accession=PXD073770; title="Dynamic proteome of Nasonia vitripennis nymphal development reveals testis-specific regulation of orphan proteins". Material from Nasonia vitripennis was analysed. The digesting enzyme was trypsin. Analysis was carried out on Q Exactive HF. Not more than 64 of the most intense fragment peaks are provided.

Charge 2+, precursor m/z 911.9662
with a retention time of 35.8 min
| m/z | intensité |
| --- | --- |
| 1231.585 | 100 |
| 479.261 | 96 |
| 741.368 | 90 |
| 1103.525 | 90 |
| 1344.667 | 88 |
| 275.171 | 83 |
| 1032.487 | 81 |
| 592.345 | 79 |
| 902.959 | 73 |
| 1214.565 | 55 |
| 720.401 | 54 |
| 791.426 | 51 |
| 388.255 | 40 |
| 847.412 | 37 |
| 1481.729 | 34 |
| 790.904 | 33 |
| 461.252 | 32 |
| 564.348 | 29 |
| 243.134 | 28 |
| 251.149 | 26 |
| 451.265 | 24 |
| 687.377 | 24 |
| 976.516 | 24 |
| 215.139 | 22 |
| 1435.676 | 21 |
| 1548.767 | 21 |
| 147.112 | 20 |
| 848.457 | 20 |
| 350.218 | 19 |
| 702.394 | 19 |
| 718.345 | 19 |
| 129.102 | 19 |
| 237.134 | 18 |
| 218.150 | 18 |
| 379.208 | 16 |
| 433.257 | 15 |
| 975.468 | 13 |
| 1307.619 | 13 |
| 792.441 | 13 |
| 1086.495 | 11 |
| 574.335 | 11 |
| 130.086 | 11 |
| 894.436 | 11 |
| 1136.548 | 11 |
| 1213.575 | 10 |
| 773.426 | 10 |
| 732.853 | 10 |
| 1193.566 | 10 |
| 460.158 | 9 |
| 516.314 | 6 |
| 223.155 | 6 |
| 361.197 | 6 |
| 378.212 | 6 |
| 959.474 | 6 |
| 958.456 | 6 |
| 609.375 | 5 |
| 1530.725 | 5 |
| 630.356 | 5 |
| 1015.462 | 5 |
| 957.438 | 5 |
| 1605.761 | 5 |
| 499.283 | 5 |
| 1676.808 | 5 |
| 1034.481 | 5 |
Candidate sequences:
1. EIVHLQAGQC[Carbamidomethyl]GNQIGAK	weak, 50%
2. EIVHIQAGQC[Carbamidomethyl]GNQIGAK	weak, 50%
Annotated peaks under the best match: 129.10 = y1-H2O, 130.09 = y1-NH3, 147.11 = y1, 215.14 = a2, 218.15 = y2, 223.16 = int HL-CO, 237.13 = int VH, 243.13 = b2, 251.15 = int HL, 275.17 = y3, 350.22 = int IVH, 379.21 = int HLQ, 388.26 = y4, 451.27 = a4, 460.16 = int QC[Carbamidomethyl]GN, 461.25 = b4-H2O, 479.26 = b4, 499.28 = y5-NH3, 516.31 = y5, 564.35 = a5, 574.34 = b5-H2O, 592.35 = b5, 630.36 = y6, 687.38 = y7, 702.39 = b6-H2O, 718.35 = b13++, 720.40 = b6, 732.85 = y14-NH3++, 741.37 = y14++, 773.43 = b7-H2O, 790.90 = y15++, 847.41 = y8, 848.46 = b8, 902.96 = parent-H2O++, 975.47 = y9, 976.52 = b9, 1015.46 = y10-NH3, 1032.49 = y10, 1086.50 = y11-NH3, 1103.53 = y11, 1136.55 = b10, 1193.57 = b11, 1214.57 = y12-NH3, 1231.59 = y12, 1307.62 = b12, 1344.67 = y13, 1435.68 = b13, 1481.73 = y14, 1548.77 = b14, 1605.76 = b15, 1676.81 = b16